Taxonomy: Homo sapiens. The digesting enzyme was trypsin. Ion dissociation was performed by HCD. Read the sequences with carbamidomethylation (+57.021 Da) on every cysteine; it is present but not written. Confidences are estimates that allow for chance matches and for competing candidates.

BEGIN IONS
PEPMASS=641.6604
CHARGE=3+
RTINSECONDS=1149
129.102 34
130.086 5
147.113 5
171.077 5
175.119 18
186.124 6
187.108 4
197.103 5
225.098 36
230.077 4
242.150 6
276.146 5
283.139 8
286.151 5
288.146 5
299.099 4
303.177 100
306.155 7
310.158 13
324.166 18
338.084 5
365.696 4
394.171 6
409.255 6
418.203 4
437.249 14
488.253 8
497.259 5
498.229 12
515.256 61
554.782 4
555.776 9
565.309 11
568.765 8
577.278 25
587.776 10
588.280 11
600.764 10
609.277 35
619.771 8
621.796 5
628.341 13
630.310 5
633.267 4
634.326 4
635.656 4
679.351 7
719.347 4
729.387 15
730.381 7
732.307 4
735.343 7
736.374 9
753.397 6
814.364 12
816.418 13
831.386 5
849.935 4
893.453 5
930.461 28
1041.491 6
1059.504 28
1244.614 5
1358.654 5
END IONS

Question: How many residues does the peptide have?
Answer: It contains 17 residues.

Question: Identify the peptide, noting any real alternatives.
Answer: HSVIQNGKENSTIPDQR
Confidence: 99%

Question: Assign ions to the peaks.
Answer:
m/z 303.177: y2
m/z 515.256: y4
m/z 225.098: b2
m/z 1059.504: y9
m/z 930.461: y8
m/z 324.166: b3
m/z 175.119: y1
m/z 729.387: y6
m/z 437.249: b4
m/z 628.341: y5
m/z 816.418: y7
m/z 498.229: y4-NH3
m/z 565.309: b5
m/z 736.374: b7
m/z 488.253: b9-H2O^2+
m/z 306.155: b3-H2O
m/z 679.351: b6
m/z 186.124: GK internal
m/z 409.255: a4
m/z 242.150: IQ internal
m/z 1041.491: y9-H2O
m/z 893.453: y16^2+
m/z 1358.654: y12
m/z 1244.614: y11
m/z 497.259: b9^2+
m/z 286.151: y2-NH3
m/z 197.103: a2
m/z 849.935: y15^2+
m/z 187.108: SV internal
m/z 719.347: b7-NH3
m/z 418.203: y3
m/z 635.656: precursor-H2O^3+

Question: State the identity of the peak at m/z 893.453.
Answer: The signal at m/z 893.453 is annotated y16^2+: the last 16 residues (SVIQNGKENSTIPDQR), charge 2+.